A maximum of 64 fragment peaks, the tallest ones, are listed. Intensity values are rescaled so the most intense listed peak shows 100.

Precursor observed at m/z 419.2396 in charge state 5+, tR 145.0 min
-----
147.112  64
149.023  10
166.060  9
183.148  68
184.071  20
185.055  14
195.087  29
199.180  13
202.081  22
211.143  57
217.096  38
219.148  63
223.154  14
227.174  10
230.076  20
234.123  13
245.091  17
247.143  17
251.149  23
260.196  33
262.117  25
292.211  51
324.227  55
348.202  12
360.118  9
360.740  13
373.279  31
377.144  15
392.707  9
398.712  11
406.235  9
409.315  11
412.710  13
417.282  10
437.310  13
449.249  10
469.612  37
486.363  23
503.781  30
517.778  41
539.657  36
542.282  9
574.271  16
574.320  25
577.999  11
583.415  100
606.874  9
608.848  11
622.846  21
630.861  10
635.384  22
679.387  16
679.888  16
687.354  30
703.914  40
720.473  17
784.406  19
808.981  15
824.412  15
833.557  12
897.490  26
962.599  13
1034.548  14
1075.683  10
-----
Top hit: VFNDPIHGHLELHPLLIK - 0.99
Molecular formula: C99H154N26O24
Monoisotopic mass: 2091.1629 Da
Precursor error: -0.6 ppm
Intensity explained: 69%
Backbone bonds with an ion: 15 of 17
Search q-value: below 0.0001
Residues the ladder does not order: V1-F2, P5-I6
Matched peaks: y1 147.112, y2 260.196, y3 373.279, y4 486.363, y5 583.415, y5²⁺ 292.211, y6 720.473, y6²⁺ 360.740, y7 833.557, y7²⁺ 417.282, y8 962.599, y9 1075.683, y10²⁺ 606.874, y11²⁺ 635.384, y12²⁺ 703.914, y12³⁺ 469.612, y14²⁺ 808.981, y14³⁺ 539.657, y15³⁺ 577.999, b2 247.143, a2 219.148, int PI-CO 183.148, int HG 195.087, int LL-CO 199.180, int ND-CO 202.081, int PI 211.143, int IH-CO 223.154, int LL 227.174, int ND 230.076, int FN-CO 234.123, int IH 251.149, int FN 262.117, int PLL 324.227, int PIH 348.202, int FND 377.144, int PLLI 437.310, int PIHGH 542.282

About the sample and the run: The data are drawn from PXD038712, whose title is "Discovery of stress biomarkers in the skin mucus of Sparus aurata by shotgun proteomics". The sample derives from Sparus aurata. Experimental condition: material: skin mucus; treatment: hypoxia. Digestion enzyme: trypsin. Note that the instrument was Q Exactive.